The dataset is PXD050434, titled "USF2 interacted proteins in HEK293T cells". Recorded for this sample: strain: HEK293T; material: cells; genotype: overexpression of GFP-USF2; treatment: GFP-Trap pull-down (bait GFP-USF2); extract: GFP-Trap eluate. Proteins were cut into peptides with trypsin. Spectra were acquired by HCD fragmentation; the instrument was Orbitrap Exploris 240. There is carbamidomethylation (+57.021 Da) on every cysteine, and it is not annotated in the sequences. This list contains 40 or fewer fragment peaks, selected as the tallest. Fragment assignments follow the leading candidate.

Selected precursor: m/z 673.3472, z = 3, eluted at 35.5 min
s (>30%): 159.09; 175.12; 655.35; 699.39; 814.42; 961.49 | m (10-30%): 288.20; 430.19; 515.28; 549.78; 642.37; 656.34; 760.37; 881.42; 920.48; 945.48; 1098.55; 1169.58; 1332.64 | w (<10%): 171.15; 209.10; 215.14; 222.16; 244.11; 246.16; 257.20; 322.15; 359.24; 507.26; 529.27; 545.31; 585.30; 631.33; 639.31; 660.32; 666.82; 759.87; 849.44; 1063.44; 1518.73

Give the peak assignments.
699.39 [y6] | 961.49 [y8] | 814.42 [y7] | 159.09 [imm W] | 175.12 [y1] | 1098.55 [y9] | 549.78 [y9^2] | 881.42 [y14^2] | 1169.58 [y10] | 945.48 [y15^2] | 430.19 [internal GWW] | 1332.64 [y11] | 920.48 [b7] | 642.37 [y5] | 760.37 [y12^2 13C] | 209.10 [internal AH] | 246.16 [y2] | 244.11 [internal GW] | 529.27 [b8^2] | 257.20 [b2] | 759.87 [y12^2] | 585.30 [y10^2] | 359.24 [y3] | 849.44 [b6] | 1518.73 [y12] | 660.32 [b10^2] | 666.82 [y11^2]

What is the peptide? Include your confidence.
KKGWWYAHFDGPWIAR (near certain, 99%)

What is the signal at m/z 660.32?
m/z 660.32 is labelled b10^2, which refers to the first 10 residues (KKGWWYAHFD), charge 2+.

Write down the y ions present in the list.
y1, y2, y3, y5, y6, y7, y8, y9, y10, y11, y12, y14 and y15.